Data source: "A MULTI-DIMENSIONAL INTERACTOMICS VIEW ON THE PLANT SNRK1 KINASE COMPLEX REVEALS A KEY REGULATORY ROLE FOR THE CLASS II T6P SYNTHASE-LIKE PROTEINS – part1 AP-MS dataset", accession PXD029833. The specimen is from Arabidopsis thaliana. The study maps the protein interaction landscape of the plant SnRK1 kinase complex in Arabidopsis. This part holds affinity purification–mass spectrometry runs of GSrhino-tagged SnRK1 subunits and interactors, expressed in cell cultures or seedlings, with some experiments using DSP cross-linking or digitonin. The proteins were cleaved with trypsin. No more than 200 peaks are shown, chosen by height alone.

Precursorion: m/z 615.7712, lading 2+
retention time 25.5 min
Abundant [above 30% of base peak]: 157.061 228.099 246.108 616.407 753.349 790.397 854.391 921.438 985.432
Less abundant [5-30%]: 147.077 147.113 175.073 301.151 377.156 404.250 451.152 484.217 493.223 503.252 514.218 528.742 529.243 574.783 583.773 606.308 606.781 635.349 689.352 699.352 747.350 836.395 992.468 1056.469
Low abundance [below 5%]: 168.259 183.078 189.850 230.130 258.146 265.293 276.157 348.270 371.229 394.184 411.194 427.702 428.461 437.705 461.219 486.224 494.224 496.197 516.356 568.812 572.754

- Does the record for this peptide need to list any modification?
  Yes, the following: oxidation on M6.

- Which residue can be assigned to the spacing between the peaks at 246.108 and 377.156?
  Difference 131.048, in line with methionine (M) (residue mass 131.040).

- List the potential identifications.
  SSAMTM(ox)SDKEK [0.99]

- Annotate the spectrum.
  854.391 y7
228.099 b3-18
790.397 y7-64
985.432 y8
246.108 b3
157.061 b2-18
753.349 y6
921.438 y8-64
583.773 precursor-64^2+
1056.469 y9
606.308 y5
404.250 y3
175.073 b2
689.352 y6-64
147.077 a2
493.223 y8^2+
836.395 y7-18
528.742 y9^2+
147.113 y1
377.156 b4
484.217 y8-18^2+
451.152 internal-TM(ox)SD
276.157 y2
427.702 y7^2+
258.146 y2-18

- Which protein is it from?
  Probable alpha,alpha-trehalose-phosphate synthase [UDP-forming] 11 (TPS11, Q9ZV48), residues 499 to 509 (other genes whose proteins hold it: 3).

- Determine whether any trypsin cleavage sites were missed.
  1, after K9.

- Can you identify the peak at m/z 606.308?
  The peak at m/z 606.308 is y5: the last 5 residues (SDKEK), charge 1+.